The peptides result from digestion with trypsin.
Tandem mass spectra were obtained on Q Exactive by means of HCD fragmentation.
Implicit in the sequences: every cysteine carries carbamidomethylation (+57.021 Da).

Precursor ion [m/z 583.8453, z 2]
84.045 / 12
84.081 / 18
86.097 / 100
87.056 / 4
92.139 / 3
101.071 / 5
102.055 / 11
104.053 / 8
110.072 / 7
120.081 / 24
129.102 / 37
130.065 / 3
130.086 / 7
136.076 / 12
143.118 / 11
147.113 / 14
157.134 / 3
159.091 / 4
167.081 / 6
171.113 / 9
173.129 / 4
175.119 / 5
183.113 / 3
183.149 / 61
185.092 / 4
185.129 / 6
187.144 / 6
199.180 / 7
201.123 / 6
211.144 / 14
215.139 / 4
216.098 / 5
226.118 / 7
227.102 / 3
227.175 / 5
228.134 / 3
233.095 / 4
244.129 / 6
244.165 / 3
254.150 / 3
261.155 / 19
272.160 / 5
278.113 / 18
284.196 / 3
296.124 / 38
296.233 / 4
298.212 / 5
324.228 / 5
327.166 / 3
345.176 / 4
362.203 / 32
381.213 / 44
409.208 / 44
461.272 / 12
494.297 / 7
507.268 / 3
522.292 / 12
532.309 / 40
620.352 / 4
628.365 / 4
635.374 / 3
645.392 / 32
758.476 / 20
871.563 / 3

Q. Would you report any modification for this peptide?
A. Yes. Modification list: cyclisation to pyroglutamate on the N-terminus.

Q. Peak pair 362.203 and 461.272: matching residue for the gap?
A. A difference of 99.069 is observed; it matches valine (V), residue mass 99.068.

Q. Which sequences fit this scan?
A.
#1 (pyro)-QSPIIIAVTNK, probability 0.99

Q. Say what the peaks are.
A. 86.097 imm L/I, 183.149 int PI-CO, 409.208 b(4)+, 381.213 a(4)+, 532.309 y(5)+, 296.124 b(3)+, 129.102 y(1)-H2O+, 645.392 y(6)+, 362.203 y(3)+, 758.476 y(7)+, 261.155 y(2)+, 84.081 imm K-NH3, 278.113 b(3)-H2O+, 211.144 int PI, 147.113 y(1)+, 461.272 y(4)+, 522.292 b(5)+, 84.045 a(1)+, 143.118 int AV-CO, 171.113 int AV, 494.297 a(5)+, 130.086 y(1)-NH3+, 199.180 int II-CO, 201.123 int VT, 185.129 int IA, 244.129 y(2)-NH3+, 167.081 int SP-H2O, 227.175 int II, 298.212 int IIA, 216.098 int TN, 272.160 int AVT, 324.228 int PII, 101.071 imm Q, 173.129 int VT-CO, 345.176 y(3)-NH3+, 185.092 int SP, 628.365 y(6)-NH3+, 87.056 imm N, 157.134 int IA-CO, 635.374 b(6)+, 871.563 y(8)+, 254.150 int AVT-H2O, 284.196 int IAV, 183.113 int VT-H2O

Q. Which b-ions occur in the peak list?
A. b3, b4, b5 and b6.

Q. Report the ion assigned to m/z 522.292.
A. The ion b(5)+ accounts for m/z 522.292: the first 5 residues (QSPII), charge 1+.